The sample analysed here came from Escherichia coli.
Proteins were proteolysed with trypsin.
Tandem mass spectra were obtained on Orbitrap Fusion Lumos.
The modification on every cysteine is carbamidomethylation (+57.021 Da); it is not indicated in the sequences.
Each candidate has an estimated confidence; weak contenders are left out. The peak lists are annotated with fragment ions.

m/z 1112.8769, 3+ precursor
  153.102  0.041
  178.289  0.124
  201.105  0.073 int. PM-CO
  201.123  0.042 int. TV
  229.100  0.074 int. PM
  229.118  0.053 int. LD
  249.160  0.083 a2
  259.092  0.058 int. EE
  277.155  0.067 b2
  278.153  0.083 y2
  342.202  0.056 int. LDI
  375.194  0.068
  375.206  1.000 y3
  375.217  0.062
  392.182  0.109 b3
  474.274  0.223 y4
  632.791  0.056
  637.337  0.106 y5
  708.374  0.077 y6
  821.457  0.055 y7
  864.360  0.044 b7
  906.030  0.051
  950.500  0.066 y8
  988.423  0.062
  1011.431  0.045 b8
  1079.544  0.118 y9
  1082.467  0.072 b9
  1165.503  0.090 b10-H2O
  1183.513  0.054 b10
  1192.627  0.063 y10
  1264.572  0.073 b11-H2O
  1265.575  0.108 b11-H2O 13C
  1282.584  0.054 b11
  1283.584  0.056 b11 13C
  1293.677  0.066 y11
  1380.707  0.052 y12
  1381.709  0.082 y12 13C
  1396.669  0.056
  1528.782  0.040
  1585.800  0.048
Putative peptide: YLDIDEDFATVLVEEGFSTLEELAYVPMK (confidence 99%)
Formula: C153H230N30O51S | Calculated monoisotopic mass: 3335.6047 Da | Precursor mass error: +1.3 ppm | Intensity explained: 84% | Protein: Transcription termination/antitermination protein NusA (nusA, P0AFF8) | Order taken from the database: Y1-L2, I4-D7, L12-F17, M28-K29